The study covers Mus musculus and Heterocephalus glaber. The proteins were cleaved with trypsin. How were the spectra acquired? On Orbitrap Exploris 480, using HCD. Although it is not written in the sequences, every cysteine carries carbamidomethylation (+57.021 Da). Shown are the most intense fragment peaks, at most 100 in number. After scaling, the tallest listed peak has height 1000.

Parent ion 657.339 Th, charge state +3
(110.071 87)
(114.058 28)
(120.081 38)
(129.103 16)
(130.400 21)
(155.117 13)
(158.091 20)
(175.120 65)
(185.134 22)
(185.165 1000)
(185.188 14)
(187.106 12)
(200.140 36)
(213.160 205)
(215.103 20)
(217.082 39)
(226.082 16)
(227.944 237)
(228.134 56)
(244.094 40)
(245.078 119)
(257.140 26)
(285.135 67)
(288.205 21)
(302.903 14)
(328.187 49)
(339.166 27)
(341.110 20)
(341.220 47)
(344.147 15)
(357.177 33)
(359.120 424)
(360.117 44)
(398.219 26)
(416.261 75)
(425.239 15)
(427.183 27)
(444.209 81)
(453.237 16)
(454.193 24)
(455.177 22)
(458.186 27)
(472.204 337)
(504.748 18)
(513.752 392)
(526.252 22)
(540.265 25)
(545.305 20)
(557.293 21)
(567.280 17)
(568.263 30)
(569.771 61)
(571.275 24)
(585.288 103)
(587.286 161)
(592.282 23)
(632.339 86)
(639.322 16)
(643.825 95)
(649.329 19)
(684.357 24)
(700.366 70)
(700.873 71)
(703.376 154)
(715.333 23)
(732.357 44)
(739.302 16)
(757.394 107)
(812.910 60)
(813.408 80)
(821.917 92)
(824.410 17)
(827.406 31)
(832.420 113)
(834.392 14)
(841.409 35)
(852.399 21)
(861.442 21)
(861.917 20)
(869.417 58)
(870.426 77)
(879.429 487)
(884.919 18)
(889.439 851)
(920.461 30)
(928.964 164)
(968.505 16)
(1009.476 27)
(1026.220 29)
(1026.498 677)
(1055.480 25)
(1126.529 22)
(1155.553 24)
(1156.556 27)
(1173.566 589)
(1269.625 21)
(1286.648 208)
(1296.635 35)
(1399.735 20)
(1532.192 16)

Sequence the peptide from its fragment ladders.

From precursor m/z 657.339 and charge 3+, the neutral mass comes to 1968.995 Da.

y series read C-terminus first; origin at water plus a proton (19.018):
y1 175.120: +156.102 = R
y2 288.205: +113.085 = L/I
y3 416.261: +128.056 = Q
y4 545.305: +129.044 = E
y5 632.339: +87.034 = S
y6 703.376: +71.037 = A
y7 832.420: +129.044 = E
y8 889.439: +57.019 = G
y9 1026.498: +137.059 = H
y10 1173.566: +147.068 = F
y11 1286.648: +113.082 = L/I
y12 1399.735: +113.087 = L/I
From the final y ion to the whole peptide (MH+): 570.27 = a gap that this step does not resolve

Reading the b ions from the N-terminus, with a proton (1.007) as the start:
b2 213.160: +212.153 = maybe L/I + V; order not shown
b3 328.187: +115.027 = D
b5 571.275: +243.088 = maybe D + Q, or E + N, or G + W; order not shown
b6 684.357: +113.082 = L/I

Reading, N- to C-terminus: [gap 212.153]D[gap 243.088]LLFHGEASEQLR (unresolved stretches are given as masses). I and L are not distinguished.

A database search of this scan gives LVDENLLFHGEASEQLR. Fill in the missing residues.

- LV: calculated 212.152, observed 212.153
- EN: calculated 243.086, observed 243.088
Calculated mass 1968.991 Da; observed 1968.995 Da.

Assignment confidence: 99%
Fragment assignments: imm H (110.071); imm F (120.081); y1-NH3 (158.091); y1 (175.120); a2 (185.165); internal VD-CO (187.106); internal NL-CO (200.140); b2 (213.160); internal VD (215.103); internal SE (217.082); internal EN-H2O (226.082); internal NL (228.134); internal EN (244.094); internal DE (245.078); internal FH-CO (257.140); internal FH (285.135); y2 (288.205); b3 (328.187); internal ENL-H2O (339.166); internal DEN-H2O (341.110); internal NLL (341.220); internal VDE (344.147); internal ENL (357.177); internal DEN (359.120); internal LFH (398.219); y3 (416.261); internal VDEN (458.186); internal DENL (472.204); y9-H2O++ (504.748); y9++ (513.752); y4 (545.305); b5 (571.275); y10++ (587.286); y5 (632.339); y11++ (643.825); b6 (684.357); y12++ (700.366); y12++ iso1 (700.873); y6 (703.376); y13++ (757.394); y14-H2O++ (812.910); y14-NH3++ (813.408); y14++ (821.917); y7 (832.420); y15-H2O++ (870.426); y15++ (879.429); y8 (889.439); y16++ (928.964); y9-NH3 (1009.476); y9 (1026.498); y10-H2O (1155.553); y10-H2O iso1 (1156.556); y10 (1173.566); y11-NH3 (1269.625); y11 (1286.648); y12 (1399.735)